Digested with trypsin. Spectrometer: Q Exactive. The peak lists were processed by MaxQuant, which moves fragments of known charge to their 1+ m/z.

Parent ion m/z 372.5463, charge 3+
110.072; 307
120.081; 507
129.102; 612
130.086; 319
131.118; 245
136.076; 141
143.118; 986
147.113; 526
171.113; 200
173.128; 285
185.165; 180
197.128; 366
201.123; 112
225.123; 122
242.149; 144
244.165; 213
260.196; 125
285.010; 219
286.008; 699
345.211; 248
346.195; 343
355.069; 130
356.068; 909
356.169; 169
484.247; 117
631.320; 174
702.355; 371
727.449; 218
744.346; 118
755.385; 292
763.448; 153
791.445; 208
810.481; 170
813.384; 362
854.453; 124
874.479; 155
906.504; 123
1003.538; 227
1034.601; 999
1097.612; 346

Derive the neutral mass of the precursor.
Take the m/z, subtract 1.00728, multiply what remains by 3, and you get 1114.617 Da.

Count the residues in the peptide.
The peptide has 9 residues.

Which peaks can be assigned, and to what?
ion	m/z
y1-H2O	129.102
y1	147.113
y1-NH3	130.086
b6-H2O	755.385
y6	727.449
y2	244.165
y7-CH4SO	810.481
y7	874.479
b2	242.149
b7-H2O	854.453
b2-NH3	225.123

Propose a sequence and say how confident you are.
#1 QLM[+15.9949]LDRVPK [0.99]

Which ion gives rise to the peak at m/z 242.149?
The signal at m/z 242.149 is annotated b2: the first 2 residues (QL), charge 1+.

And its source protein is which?
Si:ch211-243g18.2 (si:ch211-243g18.2, F6P9S6), residues 106 to 114.

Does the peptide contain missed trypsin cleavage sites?
After R6; 1 in total.

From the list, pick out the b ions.
b2.